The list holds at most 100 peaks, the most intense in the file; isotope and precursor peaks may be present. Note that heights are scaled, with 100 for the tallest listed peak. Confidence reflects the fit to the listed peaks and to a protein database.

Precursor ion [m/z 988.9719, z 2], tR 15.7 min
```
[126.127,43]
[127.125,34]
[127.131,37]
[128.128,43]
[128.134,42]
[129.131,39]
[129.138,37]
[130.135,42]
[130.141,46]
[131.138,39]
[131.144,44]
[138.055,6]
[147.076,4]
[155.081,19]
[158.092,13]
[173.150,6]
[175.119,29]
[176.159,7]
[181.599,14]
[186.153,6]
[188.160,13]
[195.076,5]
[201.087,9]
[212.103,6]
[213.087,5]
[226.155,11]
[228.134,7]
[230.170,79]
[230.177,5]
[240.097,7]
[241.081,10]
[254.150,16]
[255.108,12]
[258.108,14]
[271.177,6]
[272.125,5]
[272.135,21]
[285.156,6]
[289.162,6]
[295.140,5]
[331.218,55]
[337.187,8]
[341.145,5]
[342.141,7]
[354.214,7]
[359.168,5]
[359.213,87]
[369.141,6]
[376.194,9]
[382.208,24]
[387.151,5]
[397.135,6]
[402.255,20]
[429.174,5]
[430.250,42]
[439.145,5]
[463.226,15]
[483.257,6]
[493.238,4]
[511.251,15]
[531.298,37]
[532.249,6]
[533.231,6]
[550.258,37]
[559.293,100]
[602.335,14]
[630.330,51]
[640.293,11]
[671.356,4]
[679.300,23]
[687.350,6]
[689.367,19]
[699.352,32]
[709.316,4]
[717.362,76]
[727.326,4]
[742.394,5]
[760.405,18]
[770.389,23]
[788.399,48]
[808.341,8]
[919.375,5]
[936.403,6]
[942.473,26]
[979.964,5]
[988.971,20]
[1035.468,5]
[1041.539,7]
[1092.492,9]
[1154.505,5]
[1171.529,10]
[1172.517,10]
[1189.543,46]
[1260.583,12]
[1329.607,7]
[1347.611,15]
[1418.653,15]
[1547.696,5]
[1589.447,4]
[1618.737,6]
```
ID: [+229.1629]-EAEASAPGVQEESSSNR
Confidence: secure, 99%
Elemental formula: C76[13C]4H130N23[15N]O34; Explained intensity: 89%; Cleavages seen: 16 of 16; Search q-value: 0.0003; From protein: PHD finger protein 24 (Phf24, A0A8I6GMB9); Species: Rattus norvegicus; Neutral mass: 1975.929 Da
Ions assigned:
mz,ion
126.127,reporter
127.125,reporter
127.131,reporter
128.128,reporter
128.134,reporter
129.131,reporter
129.138,reporter
130.135,reporter
130.141,reporter
131.138,reporter
131.144,reporter
155.081,int PG
158.092,y1-NH3
175.119,y1
201.087,int AE
228.134,int VQ
230.170,tag ion
240.097,int QE-H2O
254.150,int PGV
258.108,int QE
272.125,int AEA
272.135,y2-NH3
285.156,int GVQ
289.162,y2
331.218,a1
359.168,y3-NH3
359.213,b1
369.141,int QEE-H2O
376.194,y3
382.208,int PGVQ
387.151,int QEE
402.255,a2
430.250,b2
463.226,y4
511.251,int PGVQE
531.298,a3
532.249,y5-H2O
533.231,y5-NH3
550.258,y5
559.293,b3
602.335,a4
630.330,b4
640.293,int PGVQEE
679.300,y6
689.367,a5
699.352,b5-H2O
717.362,b5
760.405,a6
770.389,b6-H2O
788.399,b6
808.341,y7
919.375,y8-NH3
936.403,y8
942.473,b8
979.964,prec-H2O++
988.971,prec++
1035.468,y9
1041.539,b9
1092.492,y10
1171.529,y11-H2O
1172.517,y11-NH3
1189.543,y11
1260.583,y12
1329.607,y13-H2O
1347.611,y13
1418.653,y14
1547.696,y15
1618.737,y16

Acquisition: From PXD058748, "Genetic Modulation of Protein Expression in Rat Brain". Organism: Rattus norvegicus. Experimental condition: material: whole brain. The peptides result from digestion with trypsin. Mass spectrometer Orbitrap Fusion, fragmentation HCD.